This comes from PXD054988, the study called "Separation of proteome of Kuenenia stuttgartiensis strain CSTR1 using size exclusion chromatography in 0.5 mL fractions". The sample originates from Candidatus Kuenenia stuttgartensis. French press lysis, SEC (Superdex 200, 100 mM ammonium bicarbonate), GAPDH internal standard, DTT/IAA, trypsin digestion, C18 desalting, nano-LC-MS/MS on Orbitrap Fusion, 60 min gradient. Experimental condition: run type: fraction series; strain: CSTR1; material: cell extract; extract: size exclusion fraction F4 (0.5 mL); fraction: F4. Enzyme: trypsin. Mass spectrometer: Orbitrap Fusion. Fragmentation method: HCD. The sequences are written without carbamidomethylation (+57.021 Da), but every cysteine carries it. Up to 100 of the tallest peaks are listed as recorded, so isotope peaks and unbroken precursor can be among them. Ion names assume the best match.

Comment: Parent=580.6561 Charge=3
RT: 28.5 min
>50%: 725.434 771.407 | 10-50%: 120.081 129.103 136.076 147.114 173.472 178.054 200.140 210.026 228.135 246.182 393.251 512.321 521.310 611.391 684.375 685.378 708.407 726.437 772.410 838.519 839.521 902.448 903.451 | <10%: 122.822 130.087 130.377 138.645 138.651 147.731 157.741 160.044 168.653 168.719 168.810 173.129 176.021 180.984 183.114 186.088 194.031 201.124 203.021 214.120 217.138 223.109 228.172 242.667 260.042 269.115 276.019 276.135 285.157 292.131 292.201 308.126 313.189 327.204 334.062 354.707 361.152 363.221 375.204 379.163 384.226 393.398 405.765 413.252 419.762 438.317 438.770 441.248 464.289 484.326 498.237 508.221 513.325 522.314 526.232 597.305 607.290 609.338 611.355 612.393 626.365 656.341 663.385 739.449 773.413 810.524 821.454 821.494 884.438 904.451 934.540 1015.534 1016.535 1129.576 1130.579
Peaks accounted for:
y1+	147.11
y2+	246.18
y3+	393.25
y4+	464.29
y5+	521.31
y6+	684.38
y7+	771.41
y8+	902.45
y9+	1015.53
y10+	1129.58
b2+	228.17
b4+	413.25
b5+	512.32
b6+	611.39
b7+	725.43
b7++	363.22
b8+	838.52
b8++	419.76
y1-H2O+	129.10
y1-NH3+	130.09
y8-H2O+	884.44
b7-NH3+	708.41
b7-NH3++	354.71
b8-NH3+	821.49
a5+	484.33
a8+	810.52
int. GQ	186.09
int. QV-CO	200.14
int. VN	214.12
int. QV	228.14
int. GAF	276.14
int. GQV	285.16
int. YGA	292.13
int. SYG	308.13
int. VVN	313.19
int. QVV	327.20
int. GAFV	375.20
int. SYGA	379.16
int. GQVV	384.23
int. QVVN	441.25
Imm-F	120.08
Imm-Y	136.08
b5+ isotope	513.33
y5+ isotope	522.31
b6+ isotope	612.39
y6+ isotope	685.38
b7+ isotope	726.44
y7+ isotope	772.41
y7+ 2nd isotope	773.41
b8+ isotope	839.52
y8+ isotope	903.45
y8+ 2nd isotope	904.45
y9+ isotope	1016.54
y10+ isotope	1130.58
Leading candidate: VKGQVVNIMSYGAFVK
How sure: near certain, 99%
Other contenders: -
Elemental formula: C80H130N20O21S | Calculated mass: 1738.9440 Da | Precursor mass error: +1.4 ppm | Bond coverage: 13 of 15 | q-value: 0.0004